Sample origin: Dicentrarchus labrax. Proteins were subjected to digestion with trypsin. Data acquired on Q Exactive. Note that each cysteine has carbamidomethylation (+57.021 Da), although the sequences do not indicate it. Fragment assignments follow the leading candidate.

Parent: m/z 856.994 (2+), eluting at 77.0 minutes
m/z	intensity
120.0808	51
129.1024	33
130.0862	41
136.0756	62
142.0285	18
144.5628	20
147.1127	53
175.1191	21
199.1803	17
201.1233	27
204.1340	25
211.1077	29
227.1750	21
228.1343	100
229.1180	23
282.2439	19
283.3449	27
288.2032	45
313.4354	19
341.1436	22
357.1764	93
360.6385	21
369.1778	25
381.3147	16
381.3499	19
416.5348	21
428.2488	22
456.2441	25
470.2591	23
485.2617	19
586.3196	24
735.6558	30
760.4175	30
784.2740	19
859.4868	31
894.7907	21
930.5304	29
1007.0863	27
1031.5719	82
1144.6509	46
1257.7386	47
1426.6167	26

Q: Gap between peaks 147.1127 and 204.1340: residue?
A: The observed gap, 57.0213, agrees with the residue mass of glycine (G), 57.0215.

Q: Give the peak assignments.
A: 147.11: y1; 204.13: y2; 760.42: y7; 859.49: y8; 930.53: y9; 1031.57: y10; 1144.65: y11; 1257.74: y12; 228.13: b2; 357.18: b3; 456.24: b4; 129.10: y1-H2O; 130.09: y1-NH3; 428.25: y4-H2O; 211.11: b2-NH3; 199.18: LL-CO internal; 201.12: EV-CO internal; 227.18: LL internal; 229.12: EV internal; 470.26: QEVL internal

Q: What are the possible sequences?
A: VQEVLLTAVGKEELGK
Assignment confidence: 0.99

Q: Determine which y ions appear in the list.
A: y1, y2, y7, y8, y9, y10, y11 and y12.

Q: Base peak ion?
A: The m/z 228.1343 peak is b2, meaning the first 2 residues (VQ), charge 1+.

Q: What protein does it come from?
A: Hypoxia up-regulated protein 1 (hyou1, A0A8C4DSY5), residues 383 to 398.